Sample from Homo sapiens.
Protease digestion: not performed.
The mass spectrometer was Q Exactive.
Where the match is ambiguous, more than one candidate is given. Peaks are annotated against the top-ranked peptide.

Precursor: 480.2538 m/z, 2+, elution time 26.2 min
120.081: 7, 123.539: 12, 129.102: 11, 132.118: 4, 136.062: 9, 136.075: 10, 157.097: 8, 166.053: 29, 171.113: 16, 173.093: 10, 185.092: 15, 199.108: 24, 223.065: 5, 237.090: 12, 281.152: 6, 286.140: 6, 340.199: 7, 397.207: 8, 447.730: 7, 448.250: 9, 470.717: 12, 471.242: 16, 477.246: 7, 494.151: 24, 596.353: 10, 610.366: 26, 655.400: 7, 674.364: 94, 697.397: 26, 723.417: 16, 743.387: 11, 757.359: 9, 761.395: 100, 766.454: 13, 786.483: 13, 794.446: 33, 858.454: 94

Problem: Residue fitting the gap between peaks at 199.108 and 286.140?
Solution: The residue mass of serine (S) is 87.032, which matches the gap of 87.032.

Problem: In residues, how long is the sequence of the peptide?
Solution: Its length is 9 residues.

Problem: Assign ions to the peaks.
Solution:
761.395  y7
674.364  y6
858.454  y8
794.446  b8
166.053  y1
697.397  y7-CH4SO
610.366  y6-CH4SO
199.108  b2
171.113  a2
723.417  b7
471.242  p-H2O²⁺
185.092  internal-PS
766.454  a8
237.090  y2
743.387  y7-H2O
173.093  y2-CH4SO
448.250  p-CH4SO²⁺
157.097  internal-PS-CO
286.140  b3

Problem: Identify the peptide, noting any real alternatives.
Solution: TPSPRLAAM[Oxidation]
Estimated confidence: 0.99

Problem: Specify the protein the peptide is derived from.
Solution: Serine/threonine-protein kinase PINK1, mitochondrial (PINK1, Q9BXM7), residues 333 to 341.

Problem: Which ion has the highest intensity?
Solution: m/z 761.395 is y7: the last 7 residues (SPRLAAM), charge 1+.

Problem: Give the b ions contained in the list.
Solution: b2, b3, b7 and b8.

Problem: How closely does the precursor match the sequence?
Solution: The error is +2.5 ppm relative to the theoretical m/z of 480.2526.